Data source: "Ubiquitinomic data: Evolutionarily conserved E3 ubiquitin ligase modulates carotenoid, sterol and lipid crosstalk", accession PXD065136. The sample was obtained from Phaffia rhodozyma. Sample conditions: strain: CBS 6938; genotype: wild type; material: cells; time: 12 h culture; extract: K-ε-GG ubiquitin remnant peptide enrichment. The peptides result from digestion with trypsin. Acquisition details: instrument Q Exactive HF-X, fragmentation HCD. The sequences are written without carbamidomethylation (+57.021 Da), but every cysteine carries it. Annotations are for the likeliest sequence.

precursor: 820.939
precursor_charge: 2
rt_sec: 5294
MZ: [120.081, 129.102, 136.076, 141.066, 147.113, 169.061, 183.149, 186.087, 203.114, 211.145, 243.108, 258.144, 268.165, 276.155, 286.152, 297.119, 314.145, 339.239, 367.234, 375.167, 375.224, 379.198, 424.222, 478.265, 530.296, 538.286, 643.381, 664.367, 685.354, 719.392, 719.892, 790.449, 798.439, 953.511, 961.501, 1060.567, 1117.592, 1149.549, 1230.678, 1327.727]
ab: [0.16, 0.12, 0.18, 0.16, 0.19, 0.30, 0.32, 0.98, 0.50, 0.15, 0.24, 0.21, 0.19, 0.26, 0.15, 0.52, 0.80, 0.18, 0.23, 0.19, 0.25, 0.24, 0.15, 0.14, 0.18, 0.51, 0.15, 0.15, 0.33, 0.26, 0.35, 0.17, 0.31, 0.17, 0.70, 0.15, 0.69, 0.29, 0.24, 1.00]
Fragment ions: 147.11 = y1 +K, 276.16 = y2 +E, 375.22 = y3 +V, 538.29 = y4 +Y, 685.35 = y5 +F, 798.44 = y6 +L, 961.50 = y7 +Y, 1060.57 = y8 +V, 1117.59 = y9 +G, 1230.68 = y10 +L, 1327.73 = y11 +P, 664.37 = y11²⁺, 186.09 = b2 +AN, 314.15 = b3 +Q, 129.10 = y1-H2O, 258.14 = y2-H2O, 719.39 = y12-H2O²⁺, 169.06 = b2-NH3, 297.12 = b3-NH3, 286.15 = a3, 183.15 = int PL-CO, 211.15 = int PL, 243.11 = int NQ, 268.17 = int PLG, 367.23 = int PLGV, 424.22 = int YLF, 530.30 = int PLGVY, 643.38 = int PLGVYL, 120.08 = imm(F), 136.08 = imm(Y), 719.89 = y12-H2O²⁺ M+1
Candidates:
1) ANQPLGVYLFYVEK - near certain, 99%
Modifications: none
Chemical formula: C79H117N17O21
Monoisotopic mass: 1639.8610 Da
Share of listed intensity explained: 84%
Bond coverage: 12 of 13
Protein: Predicted PhzC/PhzF-type epimerase (A0A0F7STN5)
Location: 213-226
Protein's organism: Phaffia rhodozyma
Stretches of unproven order: A1-N2